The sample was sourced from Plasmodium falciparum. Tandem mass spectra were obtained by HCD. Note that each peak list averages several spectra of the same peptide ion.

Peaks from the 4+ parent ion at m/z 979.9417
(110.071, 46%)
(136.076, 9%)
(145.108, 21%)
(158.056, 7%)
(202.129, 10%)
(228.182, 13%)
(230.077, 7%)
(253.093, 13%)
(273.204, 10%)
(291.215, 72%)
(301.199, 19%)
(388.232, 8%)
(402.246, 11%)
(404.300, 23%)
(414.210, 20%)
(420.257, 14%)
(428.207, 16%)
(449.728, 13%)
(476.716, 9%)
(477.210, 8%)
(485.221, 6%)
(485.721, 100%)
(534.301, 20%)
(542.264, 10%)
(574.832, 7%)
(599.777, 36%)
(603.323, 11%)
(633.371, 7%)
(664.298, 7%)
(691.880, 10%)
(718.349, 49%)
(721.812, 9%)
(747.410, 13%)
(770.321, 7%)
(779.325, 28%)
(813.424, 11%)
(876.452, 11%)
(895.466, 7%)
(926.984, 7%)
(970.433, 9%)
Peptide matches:
1. [iTRAQ4plex]-GVSTNDHDLDEDDMNM[Oxidation]DNINESFK[iTRAQ4plex]ENVNEK[iTRAQ4plex] - tentative
2. [iTRAQ4plex]-GVSTNDHDLDEDDM[Oxidation]NMDNINESFK[iTRAQ4plex]ENVNEK[iTRAQ4plex] - tentative
The site of the modification is ambiguous.
What each peak is (best match):
m/z 110.071: imm. H
m/z 145.108: tag ion
m/z 202.129: b1
m/z 230.077: int. ND
m/z 253.093: int. DH
m/z 273.204: a2
m/z 291.215: y1
m/z 301.199: b2
m/z 388.232: b3
m/z 402.246: y2-H2O
m/z 420.257: y2
m/z 428.207: b7++
m/z 476.716: b8-H2O++
m/z 477.210: b8-NH3++
m/z 485.721: b8++
m/z 534.301: y3
m/z 542.264: b9++
m/z 574.832: y7++
m/z 599.777: b10++
m/z 603.323: b5
m/z 633.371: y4
m/z 664.298: b11++
m/z 691.880: y9++
m/z 718.349: b6
m/z 721.812: b12++
m/z 747.410: y5
m/z 770.321: b13-H2O++
m/z 779.325: b13++
m/z 813.424: y11++
m/z 876.452: y6
m/z 926.984: y13++
m/z 970.433: b8